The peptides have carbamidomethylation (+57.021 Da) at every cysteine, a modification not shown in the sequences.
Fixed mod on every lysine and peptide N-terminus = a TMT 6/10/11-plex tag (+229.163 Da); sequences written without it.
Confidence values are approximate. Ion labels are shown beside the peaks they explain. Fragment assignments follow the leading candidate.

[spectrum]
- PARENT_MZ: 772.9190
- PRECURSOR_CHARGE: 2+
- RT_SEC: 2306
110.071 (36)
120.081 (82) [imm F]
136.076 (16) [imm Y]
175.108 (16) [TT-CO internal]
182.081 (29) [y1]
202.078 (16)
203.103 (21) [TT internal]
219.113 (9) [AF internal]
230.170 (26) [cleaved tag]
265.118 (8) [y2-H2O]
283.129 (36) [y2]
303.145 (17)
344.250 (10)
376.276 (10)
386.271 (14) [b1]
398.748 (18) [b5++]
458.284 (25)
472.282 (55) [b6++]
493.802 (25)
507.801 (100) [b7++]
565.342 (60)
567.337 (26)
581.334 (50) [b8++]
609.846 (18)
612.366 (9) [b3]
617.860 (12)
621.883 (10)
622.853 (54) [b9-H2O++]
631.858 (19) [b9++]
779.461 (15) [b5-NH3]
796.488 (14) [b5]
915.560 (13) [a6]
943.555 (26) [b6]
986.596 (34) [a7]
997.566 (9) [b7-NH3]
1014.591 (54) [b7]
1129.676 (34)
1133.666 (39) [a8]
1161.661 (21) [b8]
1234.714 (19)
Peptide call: RPEIAFAFTTY (very strong, 99%)
Chemical formula: C71[13C]4H110N15[15N]O19
Calculated monoisotopic mass: 1543.8238 Da
Mass error: -0.2 ppm
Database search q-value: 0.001
Neutral mass: 1543.823 Da
Residues whose order the peaks leave open: P2-E3, I4-A5

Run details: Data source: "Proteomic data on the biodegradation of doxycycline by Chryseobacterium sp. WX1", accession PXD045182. Derived from Chryseobacterium sp. P567. The sample: strain: WX1; material: cells; time: 24 h; medium: doxycycline degradation medium. Digestion protease: trypsin. Run on Orbitrap Exploris 480, fragmented with HCD.